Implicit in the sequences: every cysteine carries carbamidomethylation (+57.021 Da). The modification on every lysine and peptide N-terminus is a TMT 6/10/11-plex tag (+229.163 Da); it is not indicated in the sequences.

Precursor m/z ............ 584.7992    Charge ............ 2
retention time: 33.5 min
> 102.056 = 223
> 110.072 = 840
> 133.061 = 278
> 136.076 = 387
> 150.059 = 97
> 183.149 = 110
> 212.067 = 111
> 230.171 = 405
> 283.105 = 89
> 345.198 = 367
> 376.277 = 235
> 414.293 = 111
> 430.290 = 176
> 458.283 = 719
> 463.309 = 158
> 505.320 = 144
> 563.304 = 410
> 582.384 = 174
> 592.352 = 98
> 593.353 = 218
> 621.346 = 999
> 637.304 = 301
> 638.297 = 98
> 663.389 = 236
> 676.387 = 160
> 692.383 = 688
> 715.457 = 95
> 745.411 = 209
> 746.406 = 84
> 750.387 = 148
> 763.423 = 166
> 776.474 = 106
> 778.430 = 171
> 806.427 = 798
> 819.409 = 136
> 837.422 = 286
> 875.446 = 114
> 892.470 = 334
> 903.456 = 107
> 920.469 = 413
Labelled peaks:
m/z 136.076: imm Y
m/z 150.059: y1
m/z 230.171: whole tag
m/z 345.198: b1
m/z 430.290: a2
m/z 458.283: b2
m/z 593.353: a3
m/z 621.346: b3
m/z 692.383: b4
m/z 778.430: a5
m/z 806.427: b5
m/z 892.470: a6
m/z 920.469: b6
Leading candidate: DLYANNVM, 99%
Chemical formula: C48[13C]4H82N11[15N]O16S
Calculated monoisotopic mass: 1167.5797 Da
Matched intensity: 52%
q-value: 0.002
Protein: Actin, alpha skeletal muscle (ACTA1, P68133)
Neutral mass: 1167.584 Da
Stretches of unproven order: none

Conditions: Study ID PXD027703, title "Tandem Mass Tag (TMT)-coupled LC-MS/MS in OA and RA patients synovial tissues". Sampled organism(s): Homo sapiens. Synovial tissue lysed in SDT buffer (SDS, Tris, DTT), trypsin digestion, TMT labelling, high pH reversed-phase fractionation into fractions, LC-MS/MS on Q Exactive. The sample: run type: fraction series; material: synovial tissue; mixed groups: rheumatoid arthritis pools and osteoarthritis pools; extract: high pH reversed-phase peptide fraction. The proteins underwent trypsin digestion. Acquisition: HCD on Q Exactive.